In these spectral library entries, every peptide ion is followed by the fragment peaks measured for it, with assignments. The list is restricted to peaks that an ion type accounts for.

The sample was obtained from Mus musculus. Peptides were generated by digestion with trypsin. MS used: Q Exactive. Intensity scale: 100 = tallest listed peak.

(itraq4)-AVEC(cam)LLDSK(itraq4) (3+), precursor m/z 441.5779
102.055, 2 imm. E | 133.043, 14 imm. C(cam) | 145.108, 16 tag ion | 188.151, 5 a1 |
201.124, 3 int(VE-CO) | 216.146, 17 b1 | 229.118, 5 int(VE) | 287.220, 6 a2 |
290.080, 2 int(EC(cam)) | 291.215, 73 y1 | 315.215, 26 b2 | 360.236, 7 y2-H2O |
378.247, 100 y2 | 389.149, 2 int(VEC(cam)) | 416.262, 6 a3 | 444.257, 56 b3 |
475.263, 13 y3-H2O | 476.249, 1 y3-NH3 | 493.274, 60 y3 | 576.294, 18 a4 |
588.349, 3 y4-H2O | 604.289, 56 b4 | 606.358, 15 y4 | 689.378, 4 a5 |
717.373, 9 b5
Probability correct: 99%

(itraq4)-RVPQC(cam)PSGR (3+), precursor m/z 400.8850
101.071, 3 imm. Q | 112.087, 5 imm. R-NH3 | 133.043, 25 imm. C(cam) | 145.108, 10 tag ion |
151.109, 13 b1²⁺ | 157.097, 5 int(PS-CO) | 157.109, 2 y1-H2O | 158.093, 15 y1-NH3 |
167.082, 2 int(PS-H2O) | 175.119, 27 y1 | 185.092, 7 int(PS) | 198.122, 2 int(PQ-CO) |
200.643, 7 b2²⁺ | 208.617, 9 y4²⁺ | 215.114, 6 y2-NH3 | 224.103, 3 int(PSG-H2O) |
226.119, 11 int(PQ) | 232.141, 10 y2 | 242.114, 3 int(PSG) | 249.170, 13 b3²⁺ |
301.211, 11 b1 | 302.146, 10 y3-NH3 | 304.685, 2 b4-NH3²⁺ | 313.199, 31 b4²⁺ |
319.173, 33 y3 | 345.123, 3 int(C(cam)PS) | 372.285, 7 a2 | 383.253, 45 b2-NH3 |
384.701, 4 b5-NH3²⁺ | 386.150, 2 int(PQC(cam)) | 393.215, 7 b5²⁺ | 395.209, 4 prec-NH3³⁺ |
398.215, 9 y4-H2O | 399.198, 16 y4-NH3 | 416.226, 100 y4 | 497.332, 12 b3 |
559.229, 7 y5-NH3 | 576.257, 23 y5 | 597.396, 18 a4 | 608.365, 7 b4-NH3 |
625.391, 20 b4 | 687.289, 8 y6-NH3 | 704.316, 4 y6 | 801.369, 4 y7
Probability correct: 99%

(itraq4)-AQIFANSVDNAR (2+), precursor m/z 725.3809
112.087, 8 imm. R-NH3 | 120.081, 17 imm. F | 145.108, 38 tag ion | 158.092, 20 y1-NH3 |
175.119, 94 y1 | 186.087, 4 int(AN) | 188.151, 16 a1 | 216.146, 26 b1 |
229.129, 7 y2-NH3 | 246.156, 18 y2 | 255.109, 10 int(ANS-H2O) | 273.119, 6 int(ANS) |
316.209, 17 a2 | 343.173, 13 y3-NH3 | 344.205, 100 b2 | 360.199, 83 y3 |
372.190, 7 int(ANSV) | 429.294, 24 a3 | 457.289, 42 b3 | 458.200, 6 y4-NH3 |
475.227, 13 y4 | 574.295, 6 y5 | 576.362, 7 a4 | 604.358, 14 b4 |
675.394, 8 b5 | 758.345, 7 y7-NH3 | 775.370, 25 y7 | 789.433, 4 b6 |
829.383, 7 y8-NH3 | 846.407, 41 y8 | 993.474, 79 y9 | 1106.558, 35 y10 |
1217.594, 10 y11-NH3 | 1234.618, 24 y11
Probability correct: 99%

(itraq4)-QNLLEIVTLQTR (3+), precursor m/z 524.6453
101.071, 12 imm. Q | 102.055, 19 imm. E | 145.108, 38 tag ion | 158.092, 8 y1-NH3 |
175.119, 33 y1 | 273.169, 9 b1 | 387.212, 29 b2 | 404.225, 22 y3 |
472.299, 21 a3 | 500.295, 63 b3 | 517.312, 32 y4 | 585.384, 7 a4 |
613.380, 43 b4 | 618.357, 99 y5 | 717.425, 53 y6 | 742.422, 100 b5 |
830.508, 15 y7 | 855.505, 16 b6 | 959.552, 10 y8
Probability correct: 99%

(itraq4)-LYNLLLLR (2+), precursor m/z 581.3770
136.076, 25 imm. Y | 145.108, 34 tag ion | 158.092, 9 y1-NH3 | 175.119, 92 y1 |
230.198, 13 a1 | 258.193, 20 b1 | 271.176, 13 y2-NH3 | 288.202, 11 y2 |
341.219, 6 int(NLL) | 384.258, 6 y3-NH3 | 391.195, 18 int(YNL) | 401.287, 9 y3 |
504.279, 30 int(YNLL) | 514.371, 15 y4 | 535.301, 28 b3 | 572.865, 6 prec-NH3²⁺ |
620.390, 10 a4 | 627.456, 11 y5 | 648.385, 44 b4 | 724.474, 6 y6-NH3 |
741.498, 32 y6 | 761.467, 27 b5 | 874.549, 6 b6 | 887.537, 8 y7-NH3 |
904.561, 100 y7
Probability correct: 99%